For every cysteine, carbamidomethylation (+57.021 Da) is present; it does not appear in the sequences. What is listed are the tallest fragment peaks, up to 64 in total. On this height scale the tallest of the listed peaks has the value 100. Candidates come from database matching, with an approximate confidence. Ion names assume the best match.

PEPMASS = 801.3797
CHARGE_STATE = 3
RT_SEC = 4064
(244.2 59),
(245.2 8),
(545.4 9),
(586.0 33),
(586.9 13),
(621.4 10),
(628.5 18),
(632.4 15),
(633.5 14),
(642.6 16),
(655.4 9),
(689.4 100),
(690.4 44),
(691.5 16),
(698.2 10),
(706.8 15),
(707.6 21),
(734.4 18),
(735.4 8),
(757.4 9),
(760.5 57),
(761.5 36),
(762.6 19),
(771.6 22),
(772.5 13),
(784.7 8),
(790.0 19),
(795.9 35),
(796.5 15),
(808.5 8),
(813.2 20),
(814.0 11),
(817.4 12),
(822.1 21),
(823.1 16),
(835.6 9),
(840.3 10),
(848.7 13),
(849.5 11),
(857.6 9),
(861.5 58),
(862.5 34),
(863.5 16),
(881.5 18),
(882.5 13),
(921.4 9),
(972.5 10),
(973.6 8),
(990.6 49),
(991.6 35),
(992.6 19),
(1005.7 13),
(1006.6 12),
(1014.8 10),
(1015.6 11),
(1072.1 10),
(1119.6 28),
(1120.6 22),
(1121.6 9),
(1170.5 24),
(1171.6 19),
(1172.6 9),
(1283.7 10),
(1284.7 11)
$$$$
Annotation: 244.2 (y2 +PK) | 545.4 (y5 +TSI) | 632.4 (y6 +S) | 689.4 (y7 +G) | 760.5 (y8 +A) | 861.5 (y9 +T) | 990.6 (y10 +E) | 1119.6 (y11 +E) | 621.4 (b5) | 734.4 (b6 +L) | 881.5 (b7 +M(ox)) | 1170.5 (b10 +SSD) | 586.0 (b10(2+)) | 1283.7 (b11 +L) | 642.6 (b11(2+)) | 706.8 (b12(2+) +E) | 771.6 (b13(2+) +E) | 822.1 (b14(2+) +T) | 857.6 (b15(2+) +A) | 972.5 (y10-H2O) | 690.4 (y7+i) | 735.4 (b6+i) | 862.5 (y9+i) | 882.5 (b7+i) | 991.6 (y10+i) | 1120.6 (y11+i) | 1171.6 (b10+i)
Top hit: FSKEELM(ox)SSDLEETAGSTSIPK [0.99]
Chemical formula: C101H164N24O41S
Precursor mass error: -1.4 ppm
Share of listed intensity explained: 60%
Bonds covered: 12 of 21
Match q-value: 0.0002
Protein match: Nucleolar protein 56 (NOP56, O00567)
Position in protein: 512-533
Peptide ends: one end was not made by the enzyme
Order not fixed by the main ion series: F1-E5, S8-D10, T18-I20, P21-K22

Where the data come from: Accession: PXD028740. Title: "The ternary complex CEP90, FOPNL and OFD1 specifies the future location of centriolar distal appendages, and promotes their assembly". Origin (species): Homo sapiens. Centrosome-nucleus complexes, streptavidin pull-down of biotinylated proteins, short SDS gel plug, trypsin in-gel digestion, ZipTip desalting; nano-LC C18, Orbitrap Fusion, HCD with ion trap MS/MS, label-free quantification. The sample: strain: HEK293 Flp-In T-REx; material: centrosome-nucleus complexes; extract: streptavidin pull-down (BioID). Proteins were subjected to digestion with trypsin. MS2 spectra: CID, acquired on Orbitrap Fusion. Fragments were measured at unit resolution, so match them within 0.5 m/z.